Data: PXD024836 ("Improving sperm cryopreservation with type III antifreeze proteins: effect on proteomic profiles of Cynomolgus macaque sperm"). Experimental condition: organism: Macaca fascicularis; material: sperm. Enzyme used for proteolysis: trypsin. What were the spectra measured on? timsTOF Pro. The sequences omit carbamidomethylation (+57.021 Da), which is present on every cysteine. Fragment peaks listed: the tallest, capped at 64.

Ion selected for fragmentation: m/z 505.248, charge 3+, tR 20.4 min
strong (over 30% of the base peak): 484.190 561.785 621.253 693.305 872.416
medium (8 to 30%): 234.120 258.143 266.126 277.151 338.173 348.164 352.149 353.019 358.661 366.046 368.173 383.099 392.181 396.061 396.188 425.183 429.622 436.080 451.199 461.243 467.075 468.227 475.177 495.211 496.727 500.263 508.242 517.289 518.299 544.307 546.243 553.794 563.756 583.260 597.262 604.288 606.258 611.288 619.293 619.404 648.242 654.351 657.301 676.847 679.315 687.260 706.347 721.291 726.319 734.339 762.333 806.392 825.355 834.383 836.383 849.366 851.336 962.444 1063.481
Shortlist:
1) YLDIHSMHQLEK (90%)
Mods: none | Molecular formula: C67H104N18O20S | Calculated mass: 1512.7395 Da | Intensity explained: 32% | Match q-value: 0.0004 | Stretches of unproven order: Y1-L2, I4-H5, S6-M7, Q9-K12
Marked peaks: 872.42 -> y7; 484.19 -> int. SMHQ; 561.79 -> y9(2+); 619.29 -> y10(2+); 517.29 -> y4; 500.26 -> y4-NH3; 496.73 -> y8-NH3(2+); 654.35 -> y5; 611.29 -> b10-NH3(2+); 277.15 -> b2; 258.14 -> y2-H2O; 392.18 -> b3; 508.24 -> int. HQLE